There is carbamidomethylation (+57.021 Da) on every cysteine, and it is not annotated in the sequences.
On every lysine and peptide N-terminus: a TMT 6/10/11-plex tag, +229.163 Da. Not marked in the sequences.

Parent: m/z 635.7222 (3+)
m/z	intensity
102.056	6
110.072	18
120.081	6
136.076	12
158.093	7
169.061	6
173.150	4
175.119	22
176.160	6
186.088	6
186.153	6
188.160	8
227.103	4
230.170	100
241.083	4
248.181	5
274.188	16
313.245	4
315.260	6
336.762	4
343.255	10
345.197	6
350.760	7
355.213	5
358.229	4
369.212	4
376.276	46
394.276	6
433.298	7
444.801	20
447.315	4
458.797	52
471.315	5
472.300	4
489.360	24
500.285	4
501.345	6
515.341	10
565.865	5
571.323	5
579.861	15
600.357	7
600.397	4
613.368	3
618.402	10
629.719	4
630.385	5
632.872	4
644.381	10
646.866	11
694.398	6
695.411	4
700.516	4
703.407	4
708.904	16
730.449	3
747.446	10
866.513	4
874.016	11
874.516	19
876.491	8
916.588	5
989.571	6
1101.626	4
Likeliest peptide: LKSEIEEELK - secure
Modifications: only the fixed ones
Molecular formula: C77[13C]12H152N15[15N]3O26
Matched intensity: 54%
Bond coverage: 9 of 9
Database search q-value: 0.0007
Protein match: Bcl-2-like protein 13 (Bcl2l13, P59017)
Location: 56-65
Neutral mass: 1904.145 Da
Labelled peaks: intact tag 230.170; b4^2+ 458.797; y1 376.276; y2 489.360; b8^2+ 708.904; b6^2+ 579.861; y4 747.446; b7^2+ 644.381; b5^2+ 515.341; b1 343.255; y3 618.402; y5 876.491; b2^2+ 350.760; y6 989.571; b3^2+ 394.276; a1 315.260; E immonium 102.056; b4 916.588; precursor-18^3+ 629.719; b2 700.516; y3-18 600.397

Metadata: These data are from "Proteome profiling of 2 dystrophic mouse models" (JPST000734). The specimen is from Mus musculus. Sample conditions: strain: C57BL/6 background; material: tibialis anterior muscle; health: mixed: healthy and Duchenne muscular dystrophy models; time: 16 weeks of age; multiplexed genotypes: wild type, mdx, mdx52 (3 mice each); fraction: IEF fraction 55. Protein cleavage by trypsin. The peptide ions were fragmented by HCD; the mass spectrometer was Q Exactive.